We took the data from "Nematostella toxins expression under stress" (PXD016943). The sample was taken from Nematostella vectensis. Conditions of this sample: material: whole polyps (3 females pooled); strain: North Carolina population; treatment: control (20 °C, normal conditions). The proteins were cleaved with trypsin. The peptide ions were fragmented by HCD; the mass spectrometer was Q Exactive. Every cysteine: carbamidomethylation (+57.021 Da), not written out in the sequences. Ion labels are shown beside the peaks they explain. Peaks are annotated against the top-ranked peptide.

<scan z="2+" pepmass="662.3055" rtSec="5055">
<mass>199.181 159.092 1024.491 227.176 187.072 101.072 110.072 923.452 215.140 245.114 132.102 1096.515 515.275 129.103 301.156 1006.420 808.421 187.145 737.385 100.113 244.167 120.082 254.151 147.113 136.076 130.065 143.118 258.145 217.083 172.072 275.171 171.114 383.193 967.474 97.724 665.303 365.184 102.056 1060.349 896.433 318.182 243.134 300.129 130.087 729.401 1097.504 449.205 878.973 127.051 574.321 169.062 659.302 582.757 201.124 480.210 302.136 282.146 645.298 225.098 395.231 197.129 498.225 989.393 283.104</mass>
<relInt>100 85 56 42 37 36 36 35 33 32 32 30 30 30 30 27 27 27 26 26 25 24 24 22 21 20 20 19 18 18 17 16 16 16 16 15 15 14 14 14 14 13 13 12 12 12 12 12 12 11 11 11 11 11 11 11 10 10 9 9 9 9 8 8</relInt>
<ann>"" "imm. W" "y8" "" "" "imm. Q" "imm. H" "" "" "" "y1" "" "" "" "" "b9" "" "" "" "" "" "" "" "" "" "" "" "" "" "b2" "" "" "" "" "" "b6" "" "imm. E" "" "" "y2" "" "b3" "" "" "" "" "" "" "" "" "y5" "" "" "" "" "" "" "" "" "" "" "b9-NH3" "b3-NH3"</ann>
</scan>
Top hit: GNQVEHPDEWL 98%
PTMs: none
Chemical formula: C58H82N16O20
Theoretical neutral mass: 1322.5891 Da
Bond coverage: 5 of 10
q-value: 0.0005
Taxon: Nematostella vectensis
Precursor neutral mass: 1322.596 Da
Termini: one end was not made by the enzyme
Order not shown by the fragments: G1-N2, V4-H6, P7-E9